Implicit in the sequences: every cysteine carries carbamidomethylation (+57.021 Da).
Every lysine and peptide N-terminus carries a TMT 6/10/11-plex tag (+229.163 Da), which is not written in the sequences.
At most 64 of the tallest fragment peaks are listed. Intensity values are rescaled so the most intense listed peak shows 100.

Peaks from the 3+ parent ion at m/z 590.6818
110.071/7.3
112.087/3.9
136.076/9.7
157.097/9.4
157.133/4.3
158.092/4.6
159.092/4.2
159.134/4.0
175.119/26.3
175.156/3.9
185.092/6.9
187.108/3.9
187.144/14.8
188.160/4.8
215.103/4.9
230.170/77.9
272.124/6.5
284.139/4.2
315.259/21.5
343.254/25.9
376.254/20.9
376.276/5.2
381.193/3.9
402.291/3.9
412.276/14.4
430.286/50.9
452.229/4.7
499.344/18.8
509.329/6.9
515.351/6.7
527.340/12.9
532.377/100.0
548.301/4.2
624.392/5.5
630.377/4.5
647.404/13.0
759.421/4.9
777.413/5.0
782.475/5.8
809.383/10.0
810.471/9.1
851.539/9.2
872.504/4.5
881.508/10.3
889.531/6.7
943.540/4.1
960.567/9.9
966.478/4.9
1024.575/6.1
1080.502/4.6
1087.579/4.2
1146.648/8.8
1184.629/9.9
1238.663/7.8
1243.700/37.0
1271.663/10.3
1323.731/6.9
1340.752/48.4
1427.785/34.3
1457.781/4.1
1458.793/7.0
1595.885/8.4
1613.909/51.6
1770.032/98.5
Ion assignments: 175.12 y1 +R, 532.38 y2 +K, 647.40 y3 +D, 889.53 y5 +LE, 960.57 y6 +A, 1146.65 y7 +W, 1243.70 y8 +P, 1340.75 y9 +P, 1427.79 y10 +S, 343.25 b1 +I, 430.29 b2 +S, 527.34 b3 +P, 624.39 b4 +P, 810.47 b5 +W, 881.51 b6 +A, 1238.66 b9 +LED, 158.09 y1-NH3, 515.35 y2-NH3, 630.38 y3-NH3, 759.42 y4-NH3, 872.50 y5-NH3, 943.54 y6-NH3, 1323.73 y9-NH3, 412.28 b2-H2O, 509.33 b3-H2O, 315.26 a1, 402.29 a2, 499.34 a3, 782.48 a5, 1770.03 prec, 157.10 int(SP-CO), 185.09 int(SP), 284.14 int(PW), 381.19 int(PPW), 452.23 int(PPWA), 112.09 immonium R-NH3, 159.09 immonium W, 230.17 tag ion
Possible sequences:
  ISPPWALEDKR (secure)
Calculated mass: 1769.0241 Da; Cleavages seen: 9 of 10; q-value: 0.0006; Protein match: Pleckstrin homology domain-containing family A member 6 (PLEKHA6, Q9Y2H5); Species: Homo sapiens

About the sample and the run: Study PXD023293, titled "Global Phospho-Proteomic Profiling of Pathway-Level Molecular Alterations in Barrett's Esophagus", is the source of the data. The origin of the sample is Homo sapiens. Experimental condition: material: esophageal biopsy; multiplexed: Barrett's esophagus, paired adjacent normal and non-Barrett's control biopsies. The digesting enzyme was trypsin. Instrument for these spectra: Q Exactive HF-X. Multiply charged fragments may be listed at their singly charged m/z, since the data were charge-deconvoluted.